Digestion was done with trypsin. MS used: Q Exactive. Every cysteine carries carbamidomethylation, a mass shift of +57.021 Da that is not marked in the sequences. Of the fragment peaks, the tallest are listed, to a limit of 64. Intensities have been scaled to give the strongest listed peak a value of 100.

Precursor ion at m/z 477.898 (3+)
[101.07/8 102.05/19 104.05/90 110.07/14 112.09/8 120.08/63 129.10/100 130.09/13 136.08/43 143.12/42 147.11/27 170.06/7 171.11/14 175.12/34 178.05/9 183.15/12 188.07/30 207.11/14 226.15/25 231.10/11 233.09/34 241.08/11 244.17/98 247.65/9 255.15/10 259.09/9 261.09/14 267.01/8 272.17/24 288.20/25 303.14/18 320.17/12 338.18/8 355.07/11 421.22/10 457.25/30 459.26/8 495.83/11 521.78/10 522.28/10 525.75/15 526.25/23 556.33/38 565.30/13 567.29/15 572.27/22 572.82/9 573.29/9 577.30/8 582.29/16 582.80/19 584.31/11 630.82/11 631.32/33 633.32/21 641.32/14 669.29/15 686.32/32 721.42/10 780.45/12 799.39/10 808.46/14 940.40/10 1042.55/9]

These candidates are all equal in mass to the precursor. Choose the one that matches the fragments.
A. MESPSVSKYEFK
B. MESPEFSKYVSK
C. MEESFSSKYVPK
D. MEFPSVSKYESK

The answer is C, MEESFSSKYVPK. b and y ions matched to peaks: 2 for A, 2 for B, 7 for C and 3 for D.

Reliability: 99%
Ion assignments: y1-H2O at 129.10; y2 at 244.17; M immonium at 104.05; F immonium at 120.08; Y immonium at 136.08; a2 at 233.09; y1 at 147.11; y2-H2O at 226.15; E immonium at 102.05; b2 at 261.09; y7 at 808.46; y1-NH3 at 130.09; y6 at 721.42; y9^2 isotope at 522.28; y9^2 at 521.78; y9 at 1042.55; y10-H2O^2 at 577.30